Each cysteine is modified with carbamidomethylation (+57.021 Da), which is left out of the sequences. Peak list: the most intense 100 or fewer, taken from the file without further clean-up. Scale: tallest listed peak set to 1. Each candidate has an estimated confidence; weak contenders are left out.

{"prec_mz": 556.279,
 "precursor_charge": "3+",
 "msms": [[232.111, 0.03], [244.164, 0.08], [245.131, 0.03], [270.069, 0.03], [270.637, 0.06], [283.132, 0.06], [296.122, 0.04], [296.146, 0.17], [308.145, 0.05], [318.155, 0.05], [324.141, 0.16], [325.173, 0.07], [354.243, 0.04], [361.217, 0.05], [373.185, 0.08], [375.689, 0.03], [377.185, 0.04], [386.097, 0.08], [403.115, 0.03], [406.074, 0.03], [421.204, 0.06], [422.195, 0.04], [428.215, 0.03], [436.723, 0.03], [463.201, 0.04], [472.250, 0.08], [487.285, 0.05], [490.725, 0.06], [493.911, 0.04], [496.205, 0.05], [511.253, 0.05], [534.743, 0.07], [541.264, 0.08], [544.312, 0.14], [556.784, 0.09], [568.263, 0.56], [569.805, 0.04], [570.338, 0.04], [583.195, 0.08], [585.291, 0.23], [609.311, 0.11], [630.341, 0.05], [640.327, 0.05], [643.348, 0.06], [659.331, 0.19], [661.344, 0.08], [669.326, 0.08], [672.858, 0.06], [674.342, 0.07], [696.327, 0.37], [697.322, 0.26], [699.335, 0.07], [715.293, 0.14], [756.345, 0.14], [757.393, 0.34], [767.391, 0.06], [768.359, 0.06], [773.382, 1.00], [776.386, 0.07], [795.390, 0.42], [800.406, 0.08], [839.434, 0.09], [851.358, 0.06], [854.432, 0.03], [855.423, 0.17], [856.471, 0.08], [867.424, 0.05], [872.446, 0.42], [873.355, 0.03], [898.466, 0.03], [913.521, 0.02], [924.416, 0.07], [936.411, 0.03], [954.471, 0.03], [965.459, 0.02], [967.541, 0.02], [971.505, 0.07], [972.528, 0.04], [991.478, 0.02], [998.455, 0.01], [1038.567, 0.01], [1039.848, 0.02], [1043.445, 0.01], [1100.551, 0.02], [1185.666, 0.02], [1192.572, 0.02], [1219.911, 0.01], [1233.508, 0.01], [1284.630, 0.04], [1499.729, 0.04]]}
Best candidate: HWPFQVVNDGDKPK
Confidence: 99%
Calculated mass: 1665.8263 Da
Share of listed intensity explained: 52%
Bonds covered: 10 of 13
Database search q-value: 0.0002
Order taken from the database: H1-W2, D11-K12, P13-K14
Fragment assignments:
y2 244.164
a2 296.146
b2 324.141
int PFQ 373.185
b3 421.204
y8-17^2+ 428.215
y8^2+ 436.723
int PFQV 472.250
y4 487.285
y5 544.312
b4 568.263
y6 659.331
b5 696.327
y7-17 756.345
a6 767.391
y7 773.382
b6 795.390
y8-18 854.432
y8-17 855.423
y8 872.446
y9-17 954.471
y9 971.505
b8-17 991.478

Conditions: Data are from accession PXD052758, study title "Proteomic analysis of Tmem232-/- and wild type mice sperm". Source organism: Mus musculus. Recorded for this sample: material: sperm from caudal epididymis; time: 8 weeks old; multiplexed genotypes: Tmem232 knockout and wild type. The proteins underwent trypsin digestion. The peptides were measured on timsTOF Pro. Fragment m/z values are singly charged equivalents where a charge could be assigned, and as recorded otherwise.